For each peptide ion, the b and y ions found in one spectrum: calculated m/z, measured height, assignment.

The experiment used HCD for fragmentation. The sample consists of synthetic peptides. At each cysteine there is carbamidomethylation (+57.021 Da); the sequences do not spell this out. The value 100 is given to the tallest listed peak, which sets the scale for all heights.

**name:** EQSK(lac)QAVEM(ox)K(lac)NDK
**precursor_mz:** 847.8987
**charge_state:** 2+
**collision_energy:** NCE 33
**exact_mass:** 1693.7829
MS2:
  1437.689: 23 (y11)
  1350.657: 12 (y10)
  1150.541: 44 (y9)
  1022.482: 100 (y8)
  951.445: 57 (y7)
  852.377: 78 (y6)
  843.421: 4 (b7)
  744.352: 4 (b6)
  723.334: 35 (y5)
  719.348: 2 (y11(2+))
  675.832: 3 (y10(2+))
  673.315: 4 (b5)
  576.299: 40 (y4)
  545.257: 7 (b4)
  376.183: 31 (y3)
  345.140: 8 (b3)
  262.140: 19 (y2)
  258.108: 32 (b2)
  147.113: 19 (y1)

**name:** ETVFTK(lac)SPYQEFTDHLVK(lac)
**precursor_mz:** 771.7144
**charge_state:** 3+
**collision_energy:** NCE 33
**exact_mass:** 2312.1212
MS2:
  1535.738: 49 (y12)
  1448.706: 100 (y11)
  1351.653: 18 (y10)
  1188.589: 28 (y9)
  1060.531: 60 (y8)
  918.954: 6 (y14(2+))
  868.430: 10 (y13(2+))
  768.372: 40 (y12(2+))
  724.856: 42 (y11(2+))
  676.330: 9 (y10(2+))
  330.166: 26 (b3)
  231.098: 28 (b2)
  110.071: 19 (y1(2+))

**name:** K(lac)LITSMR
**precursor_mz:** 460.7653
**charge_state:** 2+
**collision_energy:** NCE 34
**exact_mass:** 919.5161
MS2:
  720.407: 42 (y6)
  607.323: 100 (y5)
  494.239: 40 (y4)
  427.292: 4 (b3)
  393.191: 8 (y3)
  314.207: 12 (b2)
  306.159: 2 (y2)
  175.119: 18 (y1)

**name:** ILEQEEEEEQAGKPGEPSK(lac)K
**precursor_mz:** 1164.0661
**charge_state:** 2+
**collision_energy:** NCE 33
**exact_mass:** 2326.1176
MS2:
  1327.685: 9 (y12)
  1070.584: 19 (y10)
  999.547: 19 (y9)
  871.404: 7 (b7)
  814.430: 100 (y7)
  613.319: 8 (b5)
  531.314: 56 (y4)
  434.261: 8 (y3)
  356.218: 6 (b3)
  347.229: 9 (y2)
  227.175: 17 (b2)
  147.113: 6 (y1)

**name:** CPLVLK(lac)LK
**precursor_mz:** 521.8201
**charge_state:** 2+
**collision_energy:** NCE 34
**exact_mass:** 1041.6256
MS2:
  882.602: 30 (y7)
  785.549: 84 (y6)
  672.465: 90 (y5)
  573.397: 100 (y4)
  460.313: 43 (y3)
  441.805: 44 (y7(2+))
  260.197: 30 (y2)
  147.113: 30 (y1)